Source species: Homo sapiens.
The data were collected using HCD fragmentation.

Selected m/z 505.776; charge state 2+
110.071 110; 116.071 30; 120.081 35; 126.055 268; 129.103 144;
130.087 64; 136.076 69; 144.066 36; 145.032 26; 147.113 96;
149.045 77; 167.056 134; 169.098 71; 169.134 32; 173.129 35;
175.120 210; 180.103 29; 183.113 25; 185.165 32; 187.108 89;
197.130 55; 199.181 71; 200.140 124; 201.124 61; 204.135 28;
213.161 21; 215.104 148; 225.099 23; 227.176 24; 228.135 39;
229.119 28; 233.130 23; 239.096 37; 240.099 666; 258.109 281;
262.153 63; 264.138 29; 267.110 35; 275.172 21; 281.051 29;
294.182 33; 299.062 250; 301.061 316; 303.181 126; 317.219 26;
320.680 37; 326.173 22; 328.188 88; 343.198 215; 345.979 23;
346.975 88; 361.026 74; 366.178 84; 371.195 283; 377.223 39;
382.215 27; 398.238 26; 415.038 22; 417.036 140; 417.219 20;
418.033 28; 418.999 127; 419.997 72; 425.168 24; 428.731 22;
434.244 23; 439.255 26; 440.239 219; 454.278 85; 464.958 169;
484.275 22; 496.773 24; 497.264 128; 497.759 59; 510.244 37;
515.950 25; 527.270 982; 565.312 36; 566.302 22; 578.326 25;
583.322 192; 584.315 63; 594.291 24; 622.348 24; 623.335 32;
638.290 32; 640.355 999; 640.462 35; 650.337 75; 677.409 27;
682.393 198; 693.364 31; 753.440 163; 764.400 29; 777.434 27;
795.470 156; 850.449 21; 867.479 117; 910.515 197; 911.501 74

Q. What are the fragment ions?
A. 175.120: y1 +R, 303.181: y2 +Q, 440.239: y3 +H, 527.270: y4 +S, 264.138: y4^2, 640.355: y5 +L, 320.680: y5^2, 753.440: y6 +L, 377.223: y6^2, 867.479: y7 +N, 434.244: y7^2, 144.066: b1 +[+42.0106]-T, 258.109: b2 +N, 371.195: b3 +L, 484.275: b4 +L, 510.244: y4-NH3, 622.348: y5-H2O, 623.335: y5-NH3, 850.449: y7-NH3, 240.099: b2-H2O, 116.071: a1, 343.198: a3, 496.773: precursor-H2O^2, 497.264: precursor-NH3^2, 173.129: internal LS-CO, 183.113: internal LS-H2O, 199.181: internal LL-CO, 200.140: internal NL-CO, 201.124: internal LS, 225.099: internal SH, 227.176: internal LL, 228.135: internal NL, 110.071: imm(H)

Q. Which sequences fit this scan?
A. [+42.0106]-TNLLSHQR, almost certain